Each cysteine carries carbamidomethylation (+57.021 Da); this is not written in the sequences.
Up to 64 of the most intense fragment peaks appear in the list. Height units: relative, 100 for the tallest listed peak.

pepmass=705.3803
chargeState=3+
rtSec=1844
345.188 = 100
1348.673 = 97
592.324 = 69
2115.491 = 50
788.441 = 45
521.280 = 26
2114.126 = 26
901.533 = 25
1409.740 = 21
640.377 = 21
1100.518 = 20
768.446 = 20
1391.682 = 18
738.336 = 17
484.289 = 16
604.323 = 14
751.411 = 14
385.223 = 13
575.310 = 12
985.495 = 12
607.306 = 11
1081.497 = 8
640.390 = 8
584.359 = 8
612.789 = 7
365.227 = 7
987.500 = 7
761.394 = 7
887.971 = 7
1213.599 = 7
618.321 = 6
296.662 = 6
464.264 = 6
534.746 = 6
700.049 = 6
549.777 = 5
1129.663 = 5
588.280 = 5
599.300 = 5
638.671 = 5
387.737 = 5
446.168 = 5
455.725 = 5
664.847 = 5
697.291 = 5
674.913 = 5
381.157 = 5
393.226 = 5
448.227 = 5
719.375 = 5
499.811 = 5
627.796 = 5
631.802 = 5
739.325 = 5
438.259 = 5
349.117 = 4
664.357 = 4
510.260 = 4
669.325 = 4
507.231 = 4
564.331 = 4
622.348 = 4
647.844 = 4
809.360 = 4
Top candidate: LAHAAGAPVLLDGCQGVVHTK
Confidence: 99%
Modifications: only the fixed ones
Calculated mass: 2113.1102 Da
Error: +4.2 ppm
Backbone bonds with an ion: 13 of 20
Protein: Cysteine desulfurase (CCNA_01936, A0A0H3CAQ0)
Protein positions: 191-211
Species: Caulobacter vibrioides
Neutral mass: 2113.119 Da
Assignments: 345.188: b8++; 592.324: b7; 788.441: b9; 521.280: b6; 2114.126: parent; 901.533: b10; 640.377: y6; 1100.518: y10; 768.446: y7; 484.289: y4; 751.411: y7-NH3; 385.223: y3; 985.495: y9; 607.306: y11++; 887.971: y18-H2O++; 1213.599: y11; 296.662: b7++; 464.264: b5; 455.725: y8-H2O++; 664.847: b14-H2O++; 393.226: b4; 564.331: a7

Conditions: The sample derives from Caulobacter vibrioides NA1000. Conditions of this sample: strain: NA1000; material: whole cells. Digestion: trypsin. Acquisition instrument: timsTOF Pro.